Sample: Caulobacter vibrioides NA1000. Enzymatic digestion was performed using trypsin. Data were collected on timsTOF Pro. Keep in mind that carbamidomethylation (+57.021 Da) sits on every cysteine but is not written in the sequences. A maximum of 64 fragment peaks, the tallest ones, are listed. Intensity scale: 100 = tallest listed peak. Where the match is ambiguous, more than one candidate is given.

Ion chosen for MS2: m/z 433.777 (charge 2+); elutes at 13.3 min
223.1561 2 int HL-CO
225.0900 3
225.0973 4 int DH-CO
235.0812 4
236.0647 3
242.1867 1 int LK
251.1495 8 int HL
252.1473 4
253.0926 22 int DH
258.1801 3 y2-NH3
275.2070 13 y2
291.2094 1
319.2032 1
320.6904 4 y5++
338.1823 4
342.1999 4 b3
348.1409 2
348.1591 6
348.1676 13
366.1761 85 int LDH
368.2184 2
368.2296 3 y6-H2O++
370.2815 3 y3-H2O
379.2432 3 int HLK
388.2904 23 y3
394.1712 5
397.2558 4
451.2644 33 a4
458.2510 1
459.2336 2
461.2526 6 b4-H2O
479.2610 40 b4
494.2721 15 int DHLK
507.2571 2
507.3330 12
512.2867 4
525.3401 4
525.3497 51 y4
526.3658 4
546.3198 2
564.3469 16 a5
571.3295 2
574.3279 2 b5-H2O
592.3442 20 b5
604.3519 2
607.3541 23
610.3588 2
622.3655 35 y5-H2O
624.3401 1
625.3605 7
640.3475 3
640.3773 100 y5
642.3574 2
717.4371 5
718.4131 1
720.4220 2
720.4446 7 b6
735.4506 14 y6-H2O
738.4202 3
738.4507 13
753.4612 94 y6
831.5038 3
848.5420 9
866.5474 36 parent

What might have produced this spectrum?
LLDHLKK
Confidence: 99%
Alternative assignments: none found

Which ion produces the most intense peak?
The ion y5 accounts for m/z 640.3773: the last 5 residues (DHLKK), charge 1+.

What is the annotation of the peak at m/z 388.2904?
The ion observed at m/z 388.2904 is y3. It represents the last 3 residues (LKK), charge 1+.

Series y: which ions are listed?
y2, y3, y4, y5 and y6.

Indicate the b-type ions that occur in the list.
b3, b4, b5 and b6.